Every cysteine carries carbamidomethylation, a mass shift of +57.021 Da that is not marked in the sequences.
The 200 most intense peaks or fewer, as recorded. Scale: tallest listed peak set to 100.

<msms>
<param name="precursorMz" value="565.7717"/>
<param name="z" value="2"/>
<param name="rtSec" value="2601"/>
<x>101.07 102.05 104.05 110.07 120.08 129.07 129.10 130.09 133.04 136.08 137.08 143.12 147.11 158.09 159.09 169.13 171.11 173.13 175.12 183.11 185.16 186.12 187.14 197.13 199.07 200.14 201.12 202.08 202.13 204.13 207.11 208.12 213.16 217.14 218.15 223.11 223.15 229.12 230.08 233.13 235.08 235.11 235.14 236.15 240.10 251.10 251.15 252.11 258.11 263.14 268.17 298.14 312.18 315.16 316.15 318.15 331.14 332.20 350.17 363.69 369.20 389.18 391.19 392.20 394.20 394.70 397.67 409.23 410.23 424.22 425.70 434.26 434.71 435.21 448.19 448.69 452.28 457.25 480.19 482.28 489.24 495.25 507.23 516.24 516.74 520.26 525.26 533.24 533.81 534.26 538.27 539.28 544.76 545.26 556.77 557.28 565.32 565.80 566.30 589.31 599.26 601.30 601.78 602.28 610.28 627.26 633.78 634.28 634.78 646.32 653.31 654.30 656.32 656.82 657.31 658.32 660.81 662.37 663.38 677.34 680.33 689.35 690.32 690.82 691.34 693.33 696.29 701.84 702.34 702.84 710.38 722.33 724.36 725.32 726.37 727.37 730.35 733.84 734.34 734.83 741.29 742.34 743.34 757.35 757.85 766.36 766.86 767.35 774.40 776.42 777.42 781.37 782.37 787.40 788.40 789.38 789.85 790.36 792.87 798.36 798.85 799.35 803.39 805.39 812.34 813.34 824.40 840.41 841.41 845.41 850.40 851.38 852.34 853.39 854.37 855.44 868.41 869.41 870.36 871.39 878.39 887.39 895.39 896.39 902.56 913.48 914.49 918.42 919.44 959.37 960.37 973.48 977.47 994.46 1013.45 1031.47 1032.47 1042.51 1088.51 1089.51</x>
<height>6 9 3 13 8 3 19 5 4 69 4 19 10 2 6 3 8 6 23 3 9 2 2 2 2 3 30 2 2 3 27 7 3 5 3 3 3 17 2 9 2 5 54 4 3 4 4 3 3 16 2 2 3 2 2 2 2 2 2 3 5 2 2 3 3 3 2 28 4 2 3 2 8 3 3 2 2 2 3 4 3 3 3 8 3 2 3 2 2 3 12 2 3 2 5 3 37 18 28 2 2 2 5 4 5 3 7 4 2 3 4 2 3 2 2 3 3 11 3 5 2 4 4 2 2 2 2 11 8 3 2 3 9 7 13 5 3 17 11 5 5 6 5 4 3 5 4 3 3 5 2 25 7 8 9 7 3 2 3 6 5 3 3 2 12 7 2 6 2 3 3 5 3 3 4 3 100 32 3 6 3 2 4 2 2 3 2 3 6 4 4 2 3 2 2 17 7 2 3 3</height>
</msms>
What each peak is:
  102.05 immonium E
  110.07 immonium H
  136.08 immonium Y
  137.08 immonium Y+i
  158.09 y1-NH3
  159.09 immonium W
  175.12 y1
  223.11 int. YS-CO
  235.14 a2
  236.15 a2+i
  251.10 int. YS
  263.14 b2
  312.18 y2
  331.14 int. SGW
  350.17 b3
  389.18 b4-H2O
  391.19 y6²⁺
  392.20 y3-NH3
  409.23 y3
  410.23 y3+i
  425.70 y7-H2O²⁺
  434.71 y7²⁺
  435.21 y7²⁺+i
  507.23 y8-H2O²⁺
  516.24 y8²⁺
  516.74 y8²⁺+i
  520.26 y4-H2O
  538.27 y4
  539.28 y4+i
  556.77 p-H2O²⁺
  724.36 y5
  781.37 y6
  782.37 y6+i
  850.40 y7-H2O
  851.38 y7-NH3
  868.41 y7
  869.41 y7+i
  1013.45 y8-H2O
  1031.47 y8
  1032.47 y8+i
Potential peptides:
1) VYSGWEPHR: 0.99
Chemical formula: C52H71N15O14
Theoretical neutral mass: 1129.5305 Da
Precursor error: -1.5 ppm
Cleavages seen: 8 of 8
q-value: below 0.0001
From protein: DUF4249 domain-containing protein (DWX27_15340, A0AAQ0LM88)
Position in protein: 166-174
Neutral mass: 1129.529 Da

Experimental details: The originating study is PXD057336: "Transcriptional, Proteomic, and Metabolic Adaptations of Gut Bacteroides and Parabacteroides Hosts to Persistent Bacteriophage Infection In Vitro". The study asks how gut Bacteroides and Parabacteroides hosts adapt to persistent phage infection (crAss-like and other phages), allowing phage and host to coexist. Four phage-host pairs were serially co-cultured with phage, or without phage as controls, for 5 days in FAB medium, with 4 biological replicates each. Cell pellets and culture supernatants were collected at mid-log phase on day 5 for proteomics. Peptides were produced with trypsin as the protease. Fragment spectra were generated by HCD and measured on Orbitrap Exploris 480.